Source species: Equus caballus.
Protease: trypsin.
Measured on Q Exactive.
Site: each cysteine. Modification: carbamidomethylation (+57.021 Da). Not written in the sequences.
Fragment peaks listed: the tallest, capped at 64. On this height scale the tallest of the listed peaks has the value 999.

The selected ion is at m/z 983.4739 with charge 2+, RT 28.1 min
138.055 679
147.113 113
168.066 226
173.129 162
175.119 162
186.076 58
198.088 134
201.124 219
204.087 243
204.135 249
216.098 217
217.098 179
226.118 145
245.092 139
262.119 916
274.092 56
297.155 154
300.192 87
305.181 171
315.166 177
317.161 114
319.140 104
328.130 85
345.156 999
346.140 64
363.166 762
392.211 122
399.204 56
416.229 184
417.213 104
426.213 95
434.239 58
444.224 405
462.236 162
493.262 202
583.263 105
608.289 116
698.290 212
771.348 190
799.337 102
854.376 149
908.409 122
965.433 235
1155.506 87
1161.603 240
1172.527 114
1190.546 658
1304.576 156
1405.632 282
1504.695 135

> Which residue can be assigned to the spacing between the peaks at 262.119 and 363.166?
It works out to 101.047, which fits threonine (T) (residue mass 101.048).

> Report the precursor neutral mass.
It is 1964.933 Da, since (m/z − 1.00728) × 2 gives that value.

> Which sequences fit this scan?
FNTVVTNPQGHYDTSTGK [99%]

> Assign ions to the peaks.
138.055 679 n/a
147.113 113 y1
168.066 226 n/a
173.129 162 TV-CO internal
175.119 162 n/a
186.076 58 n/a
198.088 134 NT-H2O internal
201.124 219 TV internal
204.087 243 n/a
204.135 249 y2
216.098 217 NT internal
217.098 179 n/a
226.118 145 PQ internal
245.092 139 b2-NH3
262.119 916 b2
274.092 56 n/a
297.155 154 NTV-H2O internal
300.192 87 TVV internal
305.181 171 y3
315.166 177 NTV internal
317.161 114 n/a
319.140 104 n/a
328.130 85 n/a
345.156 999 b3-H2O
346.140 64 b3-NH3
363.166 762 b3
392.211 122 y4
399.204 56 n/a
416.229 184 n/a
417.213 104 n/a
426.213 95 n/a
434.239 58 a4
444.224 405 b4-H2O
462.236 162 b4
493.262 202 y5
583.263 105 PQGHY internal
608.289 116 y6
698.290 212 PQGHYD internal
771.348 190 y7
799.337 102 n/a
854.376 149 n/a
908.409 122 y8
965.433 235 y9
1155.506 87 n/a
1161.603 240 n/a
1172.527 114 y11-H2O
1190.546 658 y11
1304.576 156 y12
1405.632 282 y13
1504.695 135 y14

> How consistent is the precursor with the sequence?
By calculation the m/z is 983.4687, which means an error of +5.3 ppm.

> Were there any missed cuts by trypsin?
Missed sites: 0.

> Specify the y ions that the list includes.
y1, y2, y3, y4, y5, y6, y7, y8, y9, y11, y12, y13 and y14.